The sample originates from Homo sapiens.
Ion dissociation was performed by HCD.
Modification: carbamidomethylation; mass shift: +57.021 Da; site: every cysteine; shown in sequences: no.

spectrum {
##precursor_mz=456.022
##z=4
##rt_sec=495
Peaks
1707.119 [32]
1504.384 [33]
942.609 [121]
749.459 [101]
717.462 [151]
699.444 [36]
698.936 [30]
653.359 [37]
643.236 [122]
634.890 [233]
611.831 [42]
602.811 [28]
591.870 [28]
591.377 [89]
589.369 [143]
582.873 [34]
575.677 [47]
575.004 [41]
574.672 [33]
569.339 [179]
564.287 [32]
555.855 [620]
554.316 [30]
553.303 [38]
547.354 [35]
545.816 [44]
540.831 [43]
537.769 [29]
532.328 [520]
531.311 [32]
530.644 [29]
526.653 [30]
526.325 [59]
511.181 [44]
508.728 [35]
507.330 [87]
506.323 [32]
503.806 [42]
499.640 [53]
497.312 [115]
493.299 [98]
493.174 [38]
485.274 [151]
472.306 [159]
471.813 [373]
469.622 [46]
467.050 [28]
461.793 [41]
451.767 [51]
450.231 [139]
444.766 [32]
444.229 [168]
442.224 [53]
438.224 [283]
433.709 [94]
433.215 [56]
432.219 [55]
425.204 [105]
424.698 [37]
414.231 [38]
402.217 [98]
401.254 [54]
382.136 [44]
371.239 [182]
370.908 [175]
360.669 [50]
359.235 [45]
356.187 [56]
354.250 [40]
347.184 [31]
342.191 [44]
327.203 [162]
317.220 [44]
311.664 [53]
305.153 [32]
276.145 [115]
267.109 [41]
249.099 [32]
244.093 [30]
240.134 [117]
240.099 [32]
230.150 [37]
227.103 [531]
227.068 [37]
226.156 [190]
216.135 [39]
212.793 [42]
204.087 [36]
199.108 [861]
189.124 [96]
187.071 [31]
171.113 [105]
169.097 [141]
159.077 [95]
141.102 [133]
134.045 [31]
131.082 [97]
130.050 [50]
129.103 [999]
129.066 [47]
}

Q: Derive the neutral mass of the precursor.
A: First m/z − 1.00728, then × 4: 1820.059 Da.

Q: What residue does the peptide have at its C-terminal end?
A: Valine (V)

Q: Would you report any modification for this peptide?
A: No, none to report.

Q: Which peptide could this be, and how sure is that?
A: PEPTKSAPAPKKGSKKAV
Posterior probability: 0.99

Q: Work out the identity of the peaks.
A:
y2 189.124
y3 317.220
y6 589.369
y7 717.462
y7++ 359.235
y9 942.609
y9++ 471.813
y10++ 507.330
y11++ 555.855
y11+++ 370.908
y12++ 591.377
y13++ 634.890
y14++ 698.936
y15++ 749.459
y16+++ 532.328
b2 227.103
b4 425.204
b5 553.303
b7++ 356.187
y2-H2O 171.113
y7-H2O 699.444
b6-H2O++ 311.664
b7-H2O++ 347.184
a2 199.108
precursor-NH3++++ 451.767
internal-SA-CO 131.082
internal-AP-CO 141.102
internal-SA 159.077
internal-AP 169.097
internal-KS 216.135
internal-PK 226.156
internal-TK 230.150
internal-APA 240.134
internal-PTK 327.203
internal-PKK 354.250
internal-KKGS 401.254
internal-PTKSA 485.274